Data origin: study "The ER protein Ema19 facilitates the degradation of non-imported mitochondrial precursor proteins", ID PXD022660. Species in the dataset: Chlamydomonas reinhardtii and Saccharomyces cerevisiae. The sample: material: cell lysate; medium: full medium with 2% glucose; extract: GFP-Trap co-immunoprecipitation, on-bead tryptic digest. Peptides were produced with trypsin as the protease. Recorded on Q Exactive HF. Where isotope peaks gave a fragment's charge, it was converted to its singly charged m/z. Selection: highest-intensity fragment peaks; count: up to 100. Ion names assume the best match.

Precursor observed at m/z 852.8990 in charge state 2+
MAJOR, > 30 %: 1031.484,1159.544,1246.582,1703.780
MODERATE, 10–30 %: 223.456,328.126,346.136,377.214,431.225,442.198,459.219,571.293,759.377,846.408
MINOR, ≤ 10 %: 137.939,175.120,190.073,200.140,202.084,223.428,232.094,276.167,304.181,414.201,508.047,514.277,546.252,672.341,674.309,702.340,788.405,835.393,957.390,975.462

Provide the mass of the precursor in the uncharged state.
1703.783 Da, i.e. (m/z − 1.00728) × 2.

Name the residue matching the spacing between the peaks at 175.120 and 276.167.
That is a gap of 101.047, so it matches threonine (T) (residue mass 101.048).

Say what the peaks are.
175.120 [y1 +R], 276.167 [y2 +T], 377.214 [y3 +T], 514.277 [y4 +H], 571.293 [y5 +G], 672.341 [y6 +T], 759.377 [y7 +S], 846.408 [y8 +S], 1031.484 [y10 +GQ], 1159.544 [y11 +Q], 1246.582 [y12 +S], 232.094 [b3 +SGS], 346.136 [b4 +N], 459.219 [b5 +I], 546.252 [b6 +S], 674.309 [b7 +Q], 328.126 [b4-H2O], 442.198 [b5-NH3], 431.225 [a5], 202.084 [int SN]

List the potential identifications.
SGSNISQGQSSTGHTTR
Est. probability: 99%

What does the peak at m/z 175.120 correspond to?
m/z 175.120 = y1; the last residue (R), charge 1+.

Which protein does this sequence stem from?
PAB1-binding protein 1 (PBP1, P53297, Saccharomyces cerevisiae), residues 451 to 467.

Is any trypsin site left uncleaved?
Missed cleavages: none.